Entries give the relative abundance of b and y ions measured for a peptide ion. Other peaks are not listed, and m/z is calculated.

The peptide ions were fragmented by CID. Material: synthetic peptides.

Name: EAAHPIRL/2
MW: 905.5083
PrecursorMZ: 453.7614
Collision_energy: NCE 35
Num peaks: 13
201.087 2 b2
288.203 3 y2
318.203 23 y5^2
353.722 10 y6^2
388.214 26 b7^2
389.240 11 y7^2
401.287 2 y3
409.183 19 b4
498.340 100 y4
619.320 1 b6
635.399 7 y5
706.436 3 y6
775.421 1 b7

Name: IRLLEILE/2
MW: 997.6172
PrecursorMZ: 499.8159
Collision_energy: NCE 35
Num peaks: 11
148.060 17 y1
261.145 41 y2
270.192 4 b2
369.747 15 b6^2
374.229 11 y3
383.277 3 b3
426.289 69 b7^2
625.403 19 b5
729.439 5 y6
738.487 87 b6
851.571 100 b7

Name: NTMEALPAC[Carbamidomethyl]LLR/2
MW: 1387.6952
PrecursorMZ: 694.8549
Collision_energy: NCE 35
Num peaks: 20
216.098 1 b2
288.203 1 y2
347.138 2 b3
401.287 1 y3
476.181 5 b4
521.789 1 y9^2
547.218 9 b5
561.318 3 y4
587.310 8 y10^2
632.355 5 y5
637.833 3 y11^2
660.302 38 b6
729.408 100 y6
828.392 1 b8
842.492 19 y7
913.529 15 y8
1042.571 12 y9
1101.507 2 b10
1173.612 5 y10
1214.591 2 b11

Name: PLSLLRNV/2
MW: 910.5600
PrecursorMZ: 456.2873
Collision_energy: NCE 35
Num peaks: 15
211.144 25 b2
232.129 3 y2
298.176 9 b3
340.726 4 b6^2
388.230 11 y3
397.748 16 b7^2
407.761 2 y7^2
411.260 6 b4
501.314 21 y4
524.344 3 b5
614.398 13 y5
680.445 5 b6
701.430 100 y6
794.488 7 b7
814.515 9 y7

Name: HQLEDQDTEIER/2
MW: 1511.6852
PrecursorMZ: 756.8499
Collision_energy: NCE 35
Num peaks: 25
266.125 20 b2
304.162 7 y2
379.209 6 b3
381.685 1 y6^2
417.246 15 y3
508.251 9 b4
546.288 7 y4
567.749 1 y9^2
605.273 2 b10^2
623.278 36 b5
624.291 9 y10^2
647.336 45 y5
669.794 1 b11^2
688.320 11 y11^2
762.363 7 y6
866.364 26 b7
890.421 43 y7
967.412 2 b8
1005.448 31 y8
1096.454 9 b9
1134.491 39 y9
1209.538 4 b10
1247.575 100 y10
1338.581 7 b11
1375.634 9 y11

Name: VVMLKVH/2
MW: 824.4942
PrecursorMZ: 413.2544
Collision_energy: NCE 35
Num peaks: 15
156.077 3 y1
199.144 25 b2
255.145 2 y2
286.185 2 b5^2
314.186 31 y5^2
330.185 4 b3
335.720 3 b6^2
363.720 19 y6^2
383.240 10 y3
443.269 2 b4
496.324 19 y4
571.364 2 b5
627.365 100 y5
670.432 6 b6
726.433 3 y6

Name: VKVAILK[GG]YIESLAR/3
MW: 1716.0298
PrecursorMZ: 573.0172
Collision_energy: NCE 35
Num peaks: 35
175.119 6 y1
199.642 5 b4^2
228.171 17 b2
246.156 9 y2
256.184 3 b5^2
288.161 2 y5^2
312.726 2 b6^2
327.239 11 b3
344.703 6 y6^2
359.240 11 y3
398.276 10 b4
426.235 8 y7^2
433.795 16 b7^2
446.272 62 y4
511.360 37 b5
515.326 99 b8^2
547.304 100 y8^2
575.315 3 y5
603.846 57 y9^2
624.444 45 b6
636.390 17 b10^2
660.388 21 y10^2
679.906 15 b11^2
688.399 58 y6
695.906 23 y11^2
736.448 14 b12^2
745.440 90 y12^2
771.966 8 b13^2
809.488 8 y13^2
851.462 40 y7
866.582 12 b7
1029.646 6 b8
1093.600 3 y8
1142.730 1 b9
1206.684 1 y9

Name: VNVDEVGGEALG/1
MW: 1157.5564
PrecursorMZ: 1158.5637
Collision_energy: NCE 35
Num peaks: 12
428.214 1 b4
557.257 3 b5
602.314 3 y7
656.325 9 b6
713.346 3 b7
731.357 1 y8
770.368 2 b8
846.384 2 y9
899.411 26 b9
945.452 1 y10
970.448 46 b10
1083.532 100 b11